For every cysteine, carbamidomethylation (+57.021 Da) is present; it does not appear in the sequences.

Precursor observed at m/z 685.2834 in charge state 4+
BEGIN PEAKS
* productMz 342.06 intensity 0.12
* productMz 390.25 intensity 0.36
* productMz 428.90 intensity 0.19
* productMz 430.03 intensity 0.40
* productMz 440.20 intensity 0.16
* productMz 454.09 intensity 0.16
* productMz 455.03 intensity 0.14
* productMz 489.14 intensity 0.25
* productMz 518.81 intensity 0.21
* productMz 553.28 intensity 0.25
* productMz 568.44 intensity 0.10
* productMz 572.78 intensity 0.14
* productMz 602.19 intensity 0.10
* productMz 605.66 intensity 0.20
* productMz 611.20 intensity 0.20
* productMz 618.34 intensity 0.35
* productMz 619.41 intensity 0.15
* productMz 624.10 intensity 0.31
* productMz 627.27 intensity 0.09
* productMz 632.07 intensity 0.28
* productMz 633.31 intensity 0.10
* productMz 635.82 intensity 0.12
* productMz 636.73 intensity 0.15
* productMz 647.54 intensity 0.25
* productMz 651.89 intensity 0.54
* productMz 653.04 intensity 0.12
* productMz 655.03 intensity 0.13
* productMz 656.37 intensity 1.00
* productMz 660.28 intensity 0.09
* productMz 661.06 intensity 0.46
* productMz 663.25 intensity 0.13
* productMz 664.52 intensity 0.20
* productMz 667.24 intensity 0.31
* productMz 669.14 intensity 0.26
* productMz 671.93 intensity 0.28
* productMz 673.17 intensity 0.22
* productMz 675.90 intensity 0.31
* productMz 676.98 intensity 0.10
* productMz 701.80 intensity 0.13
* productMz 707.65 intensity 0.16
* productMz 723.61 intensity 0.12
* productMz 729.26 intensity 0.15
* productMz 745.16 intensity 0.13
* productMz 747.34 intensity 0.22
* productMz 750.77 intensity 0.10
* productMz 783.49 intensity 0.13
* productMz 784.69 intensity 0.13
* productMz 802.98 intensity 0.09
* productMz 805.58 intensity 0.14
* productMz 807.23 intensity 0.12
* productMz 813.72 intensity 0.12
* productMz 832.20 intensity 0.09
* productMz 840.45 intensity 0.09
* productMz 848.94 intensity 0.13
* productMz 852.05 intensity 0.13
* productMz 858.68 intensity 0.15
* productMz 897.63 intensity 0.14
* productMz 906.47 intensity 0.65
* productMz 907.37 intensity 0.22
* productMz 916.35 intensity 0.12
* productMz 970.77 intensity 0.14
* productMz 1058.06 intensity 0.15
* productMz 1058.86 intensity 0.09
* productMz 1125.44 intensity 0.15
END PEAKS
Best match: LAALALAS[Phospho]SENSST[Phospho]PEECEEVNEK
ID confidence: 20%
Next best: LAALALASSENSS[Phospho]T[Phospho]PEECEEVNEK, probability 15%; LAALALASSENS[Phospho]ST[Phospho]PEECEEVNEK, probability 15%; LAALALASS[Phospho]ENSST[Phospho]PEECEEVNEK, probability 15%
The peaks do not settle the modification site.
Observed mass: 2737.104 Da
Fragment matches, assuming the first:
BEGIN PEAKS
* productMz 342.06 intensity 0.12 id ?
* productMz 390.25 intensity 0.36 id y3+
* productMz 428.90 intensity 0.19 id ?
* productMz 430.03 intensity 0.40 id ?
* productMz 440.20 intensity 0.16 id b5+
* productMz 454.09 intensity 0.16 id ?
* productMz 455.03 intensity 0.14 id ?
* productMz 489.14 intensity 0.25 id y4+
* productMz 518.81 intensity 0.21 id y8++
* productMz 553.28 intensity 0.25 id b6+
* productMz 568.44 intensity 0.10 id ?
* productMz 572.78 intensity 0.14 id ?
* productMz 602.19 intensity 0.10 id ?
* productMz 605.66 intensity 0.20 id ?
* productMz 611.20 intensity 0.20 id ?
* productMz 618.34 intensity 0.35 id y5+
* productMz 619.41 intensity 0.15 id y5+ isotope
* productMz 624.10 intensity 0.31 id ?
* productMz 627.27 intensity 0.09 id ?
* productMz 632.07 intensity 0.28 id ?
* productMz 633.31 intensity 0.10 id ?
* productMz 635.82 intensity 0.12 id ?
* productMz 636.73 intensity 0.15 id ?
* productMz 647.54 intensity 0.25 id ?
* productMz 651.89 intensity 0.54 id ?
* productMz 653.04 intensity 0.12 id ?
* productMz 655.03 intensity 0.13 id ?
* productMz 656.37 intensity 1.00 id ?
* productMz 660.28 intensity 0.09 id ?
* productMz 661.06 intensity 0.46 id p-H3PO4++++
* productMz 663.25 intensity 0.13 id ?
* productMz 664.52 intensity 0.20 id ?
* productMz 667.24 intensity 0.31 id ?
* productMz 669.14 intensity 0.26 id ?
* productMz 671.93 intensity 0.28 id ?
* productMz 673.17 intensity 0.22 id ?
* productMz 675.90 intensity 0.31 id ?
* productMz 676.98 intensity 0.10 id ?
* productMz 701.80 intensity 0.13 id ?
* productMz 707.65 intensity 0.16 id ?
* productMz 723.61 intensity 0.12 id ?
* productMz 729.26 intensity 0.15 id ?
* productMz 745.16 intensity 0.13 id ?
* productMz 747.34 intensity 0.22 id y6+
* productMz 750.77 intensity 0.10 id ?
* productMz 783.49 intensity 0.13 id ?
* productMz 784.69 intensity 0.13 id ?
* productMz 802.98 intensity 0.09 id b16-H3PO4++
* productMz 805.58 intensity 0.14 id ?
* productMz 807.23 intensity 0.12 id ?
* productMz 813.72 intensity 0.12 id ?
* productMz 832.20 intensity 0.09 id ?
* productMz 840.45 intensity 0.09 id ?
* productMz 848.94 intensity 0.13 id ?
* productMz 852.05 intensity 0.13 id b16++
* productMz 858.68 intensity 0.15 id ?
* productMz 897.63 intensity 0.14 id ?
* productMz 906.47 intensity 0.65 id ?
* productMz 907.37 intensity 0.22 id ?
* productMz 916.35 intensity 0.12 id b17++
* productMz 970.77 intensity 0.14 id ?
* productMz 1058.06 intensity 0.15 id y17++
* productMz 1058.86 intensity 0.09 id ?
* productMz 1125.44 intensity 0.15 id b20++
END PEAKS

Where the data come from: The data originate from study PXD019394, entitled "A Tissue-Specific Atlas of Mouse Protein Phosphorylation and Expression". In terms of species, the sample is from Mus musculus. Recorded for this sample: run type: fraction series; material: testis; extract: phosphopeptides, SCX-IMAC enrichment; fraction: 2. The protease here was trypsin. Spectra from LTQ Orbitrap, fragmentation method CID. Fragment masses are of low resolution, good to about 0.5 m/z.